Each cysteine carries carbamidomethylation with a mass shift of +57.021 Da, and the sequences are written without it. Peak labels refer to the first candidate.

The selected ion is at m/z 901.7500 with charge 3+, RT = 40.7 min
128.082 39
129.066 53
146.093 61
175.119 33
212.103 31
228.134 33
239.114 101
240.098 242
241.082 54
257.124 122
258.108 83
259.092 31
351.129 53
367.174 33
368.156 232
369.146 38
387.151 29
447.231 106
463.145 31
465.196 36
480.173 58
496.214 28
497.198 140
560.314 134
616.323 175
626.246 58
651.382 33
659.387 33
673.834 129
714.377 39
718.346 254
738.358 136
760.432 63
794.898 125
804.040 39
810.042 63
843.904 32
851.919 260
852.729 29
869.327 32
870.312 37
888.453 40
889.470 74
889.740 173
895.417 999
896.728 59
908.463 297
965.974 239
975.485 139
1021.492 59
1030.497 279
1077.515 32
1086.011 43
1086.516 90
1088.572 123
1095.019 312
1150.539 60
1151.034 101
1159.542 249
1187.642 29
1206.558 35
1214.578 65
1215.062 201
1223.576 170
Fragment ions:
- y1 +R, 175.119
- y5, 447.231
- y6 +L, 560.314
- y7 +V, 659.387
- y8 +T, 760.432
- y9 +E, 889.470
- y12++ +RGE, 616.323
- y13++ +D, 673.834
- y14++ +E, 738.358
- y15++ +L, 794.898
- y16++ +N, 851.919
- y17++ +L, 908.463
- y18++ +D, 965.974
- y19++ +E, 1030.497
- y20++ +E, 1095.019
- y21++ +E, 1159.542
- y22++ +Q, 1223.576
- b2 +QQ, 257.124
- y19-H2O++, 1021.492
- y20-H2O++, 1086.011
- y21-H2O++, 1150.539
- y21-NH3++, 1151.034
- y22-NH3++, 1215.062
- b2-H2O, 239.114
- b2-NH3, 240.098
- b3-H2O, 367.174
- b3-NH3, 368.156
- b4-H2O, 496.214
- b4-NH3, 497.198
- b5-NH3, 626.246
- b7-H2O, 869.327
- b7-NH3, 870.312
- p-H2O+++, 895.417
- int LN, 228.134
- int EE-H2O, 241.082
- int QE, 258.108
- int EE, 259.092
- int QEE, 387.151
- y20-H2O++ isotope, 1086.516
Ranking:
1. QQQEEEDLNLEDRGEETVLGGGTR via the M+1 peak, 65%
2. Q(deam)QQEEEDLNLEDRGEETVLGGGTR, 20%
3. something else, 15%
Protein match: G patch domain-containing protein 4 (GPATCH4, Q5T3I0); Organism: Homo sapiens; Measured neutral mass: 2702.228 Da (M+1 peak)

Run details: The sample under study is from Homo sapiens. Peptides were generated by digestion with trypsin. Peptides were fragmented with HCD.